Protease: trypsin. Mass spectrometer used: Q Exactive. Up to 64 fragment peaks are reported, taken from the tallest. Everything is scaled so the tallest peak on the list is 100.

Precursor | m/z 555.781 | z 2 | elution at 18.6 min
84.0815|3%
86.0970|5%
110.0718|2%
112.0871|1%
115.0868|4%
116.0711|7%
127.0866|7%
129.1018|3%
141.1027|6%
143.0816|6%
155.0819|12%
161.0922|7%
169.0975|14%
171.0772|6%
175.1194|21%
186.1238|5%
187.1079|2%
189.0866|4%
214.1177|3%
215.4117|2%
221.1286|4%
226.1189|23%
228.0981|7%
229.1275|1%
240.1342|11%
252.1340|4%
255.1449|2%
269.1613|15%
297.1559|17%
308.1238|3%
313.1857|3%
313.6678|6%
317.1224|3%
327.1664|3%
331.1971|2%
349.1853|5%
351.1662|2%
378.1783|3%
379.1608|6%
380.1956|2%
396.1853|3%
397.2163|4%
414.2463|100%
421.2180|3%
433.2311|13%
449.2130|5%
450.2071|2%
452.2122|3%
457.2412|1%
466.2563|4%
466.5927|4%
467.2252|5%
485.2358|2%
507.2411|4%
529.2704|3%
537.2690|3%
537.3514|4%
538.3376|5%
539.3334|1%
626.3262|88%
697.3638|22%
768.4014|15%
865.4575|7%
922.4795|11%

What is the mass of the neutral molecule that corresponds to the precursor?
The expression (m/z − 1.00728) × 2 evaluates to 1109.547 Da.

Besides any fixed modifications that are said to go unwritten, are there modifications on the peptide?
No, none to report.

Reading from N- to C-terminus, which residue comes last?
R (arginine).

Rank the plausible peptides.
STGPAAPDPAAR
Match probability: 0.99

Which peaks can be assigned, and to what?
112.09 → R-17 immonium
115.09 → AA-28 internal
127.09 → GP-28 internal
141.10 → PA-28 internal
143.08 → AA internal
155.08 → GP internal
161.09 → a2
169.10 → PA internal
171.08 → b2-18
175.12 → y1
189.09 → b2
226.12 → GPA internal
228.10 → b3-18
229.13 → y2-17
240.13 → PAA internal
297.16 → GPAA internal
313.67 → y6^2
327.17 → TGPA internal
349.19 → y7^2
396.19 → b5-18
397.22 → y4-17
414.25 → y4
433.23 → y9^2
452.21 → PAAPD internal
457.24 → a6
467.23 → b6-18
485.24 → b6
529.27 → y5
626.33 → y6
697.36 → y7
768.40 → y8
865.46 → y9
922.48 → y10

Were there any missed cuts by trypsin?
There are none.

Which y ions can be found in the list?
y1, y4, y5, y6, y7, y8, y9 and y10.

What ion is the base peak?
The ion observed at m/z 414.2463 is y4. It represents the last 4 residues (PAAR), charge 1+.

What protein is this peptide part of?
Membrane protein (FRAAL2086, Q0RP00), residues 420 to 431.